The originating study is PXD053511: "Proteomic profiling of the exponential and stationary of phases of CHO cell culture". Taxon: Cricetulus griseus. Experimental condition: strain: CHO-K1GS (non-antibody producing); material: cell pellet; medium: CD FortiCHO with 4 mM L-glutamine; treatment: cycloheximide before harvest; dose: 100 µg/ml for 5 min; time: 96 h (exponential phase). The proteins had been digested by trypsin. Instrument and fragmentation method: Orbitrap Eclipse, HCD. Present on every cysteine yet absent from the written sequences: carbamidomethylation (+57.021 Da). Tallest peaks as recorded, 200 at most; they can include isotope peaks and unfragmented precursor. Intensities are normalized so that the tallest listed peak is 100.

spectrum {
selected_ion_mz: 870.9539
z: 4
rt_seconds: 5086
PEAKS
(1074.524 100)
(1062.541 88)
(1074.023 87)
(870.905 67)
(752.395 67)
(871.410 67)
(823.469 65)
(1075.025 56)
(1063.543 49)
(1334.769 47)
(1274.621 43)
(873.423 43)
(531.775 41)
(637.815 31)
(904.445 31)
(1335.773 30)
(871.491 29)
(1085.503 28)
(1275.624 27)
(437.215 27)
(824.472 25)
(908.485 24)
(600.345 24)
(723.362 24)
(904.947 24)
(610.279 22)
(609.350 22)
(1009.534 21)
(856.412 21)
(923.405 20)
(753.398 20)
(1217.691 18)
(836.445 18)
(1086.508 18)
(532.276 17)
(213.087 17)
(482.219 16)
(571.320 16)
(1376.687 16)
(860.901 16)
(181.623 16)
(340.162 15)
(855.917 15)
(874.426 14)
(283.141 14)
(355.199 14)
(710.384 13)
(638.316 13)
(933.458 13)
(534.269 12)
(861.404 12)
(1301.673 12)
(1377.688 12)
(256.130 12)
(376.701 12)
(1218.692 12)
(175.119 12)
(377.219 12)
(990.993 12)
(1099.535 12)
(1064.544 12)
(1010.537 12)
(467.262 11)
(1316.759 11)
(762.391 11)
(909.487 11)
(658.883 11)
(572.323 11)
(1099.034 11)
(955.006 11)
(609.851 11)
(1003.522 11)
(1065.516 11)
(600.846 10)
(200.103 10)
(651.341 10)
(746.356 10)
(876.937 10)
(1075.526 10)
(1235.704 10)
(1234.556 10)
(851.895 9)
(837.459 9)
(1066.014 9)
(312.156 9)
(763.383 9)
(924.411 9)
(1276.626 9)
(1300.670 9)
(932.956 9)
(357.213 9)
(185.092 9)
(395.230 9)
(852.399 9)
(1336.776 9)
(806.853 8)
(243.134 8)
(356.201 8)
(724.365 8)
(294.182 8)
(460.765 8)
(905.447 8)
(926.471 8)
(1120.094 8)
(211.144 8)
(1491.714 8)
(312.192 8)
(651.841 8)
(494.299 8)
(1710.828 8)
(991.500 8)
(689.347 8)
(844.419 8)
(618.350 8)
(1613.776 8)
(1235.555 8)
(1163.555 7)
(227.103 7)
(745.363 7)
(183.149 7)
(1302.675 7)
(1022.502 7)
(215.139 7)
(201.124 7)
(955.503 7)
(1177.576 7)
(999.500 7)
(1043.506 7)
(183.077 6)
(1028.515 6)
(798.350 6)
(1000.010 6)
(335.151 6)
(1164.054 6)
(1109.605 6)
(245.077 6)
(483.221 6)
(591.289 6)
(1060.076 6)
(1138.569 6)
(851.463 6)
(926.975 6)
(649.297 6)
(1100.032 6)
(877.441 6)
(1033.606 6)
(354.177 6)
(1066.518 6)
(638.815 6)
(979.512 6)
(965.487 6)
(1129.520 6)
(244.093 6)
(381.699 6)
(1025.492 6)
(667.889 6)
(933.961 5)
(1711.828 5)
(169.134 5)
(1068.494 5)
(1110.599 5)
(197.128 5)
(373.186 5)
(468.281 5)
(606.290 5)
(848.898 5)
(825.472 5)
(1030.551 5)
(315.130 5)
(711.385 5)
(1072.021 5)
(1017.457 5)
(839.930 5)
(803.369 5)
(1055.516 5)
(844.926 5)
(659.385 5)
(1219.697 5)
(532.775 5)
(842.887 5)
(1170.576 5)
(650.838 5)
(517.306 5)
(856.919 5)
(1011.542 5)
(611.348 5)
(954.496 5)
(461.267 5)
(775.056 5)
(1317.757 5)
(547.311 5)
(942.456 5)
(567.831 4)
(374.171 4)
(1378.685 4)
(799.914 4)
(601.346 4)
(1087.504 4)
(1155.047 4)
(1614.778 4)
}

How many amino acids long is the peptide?
Residue count: 33.

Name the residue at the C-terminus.
Arginine, symbol R.

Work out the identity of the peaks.
- y(1), 175.119
- y(2), 335.151
- y(3), 482.219
- y(4), 610.279
- y(5), 723.362
- y(6), 836.445
- y(7), 965.487
- y(8), 1062.541
- y(8)^2+, 531.775
- y(9), 1177.576
- y(10), 1274.621
- y(10)^2+, 637.815
- y(14), 1613.776
- y(15), 1710.828
- y(15)^2+, 855.917
- y(16)^2+, 904.445
- y(17)^2+, 932.956
- y(19)^2+, 1025.492
- y(20)^2+, 1074.023
- b(3), 357.213
- b(7), 710.384
- b(8), 823.469
- b(9)^2+, 460.765
- b(10), 1033.606
- b(10)^2+, 517.306
- b(11)^2+, 567.831
- b(12), 1235.704
- b(12)^2+, 618.350
- b(13), 1334.769
- b(13)^2+, 667.889
- b(17)^2+, 837.459
- y(20)-17^2+, 1065.516
- b(2)-17, 211.144
- b(12)-18, 1217.691
- b(12)-18^2+, 609.350
- b(13)-18, 1316.759
- b(13)-18^2+, 658.883
- VP-28 internal, 169.134
- PD-28 internal, 185.092
- VP internal, 197.128
- QA internal, 200.103
- TV internal, 201.124
- PD internal, 213.087
- LT internal, 215.139
- EP internal, 227.103
- EL internal, 243.134
- PGQ internal, 283.141
- PLT-18 internal, 294.182
- PLT internal, 312.192
- PGQG internal, 340.162
- PGQA internal, 354.177
- TVPG internal, 355.199
- PGQGP internal, 437.215
- PGQAI internal, 467.262
- PGQGPP internal, 534.269
- b(9)^2+ isotope, 461.267
- y(3) isotope, 483.221
- y(8)^2+ isotope, 532.276
- y(8)^2+ 2nd isotope, 532.775
- b(12)-18^2+ isotope, 609.851
- y(10)^2+ isotope, 638.316
- y(10)^2+ 2nd isotope, 638.815
- b(13)-18^2+ isotope, 659.385
- b(7) isotope, 711.385
- y(5) isotope, 724.365
- b(8) isotope, 824.472
- b(8) 2nd isotope, 825.472
- y(15)^2+ isotope, 856.412
- y(15)^2+ 2nd isotope, 856.919
- y(16)^2+ isotope, 904.947
- y(16)^2+ 2nd isotope, 905.447
- y(17)^2+ isotope, 933.458
- y(17)^2+ 2nd isotope, 933.961
- y(8) isotope, 1063.543
- y(8) 2nd isotope, 1064.544
- y(20)-17^2+ isotope, 1066.014
- y(20)-17^2+ 2nd isotope, 1066.518
- y(20)^2+ isotope, 1074.524
- y(20)^2+ 2nd isotope, 1075.025
- y(20)^2+ 3rd isotope, 1075.526
- b(12)-18 isotope, 1218.692
- b(12)-18 2nd isotope, 1219.697
- y(10) isotope, 1275.624
- y(10) 2nd isotope, 1276.626
- b(13)-18 isotope, 1317.757
- b(13) isotope, 1335.773
- b(13) 2nd isotope, 1336.776
- y(14) isotope, 1614.778
- y(15) isotope, 1711.828

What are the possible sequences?
KVEPGQAIPLTTVPGQGPPPGGQPDPELLQFCR
Certainty: very strong, 99%

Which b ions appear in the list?
b3, b7, b8, b9, b10, b11, b12, b13 and b17.

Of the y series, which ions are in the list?
y1, y2, y3, y4, y5, y6, y7, y8, y9, y10, y14, y15, y16, y17, y19 and y20.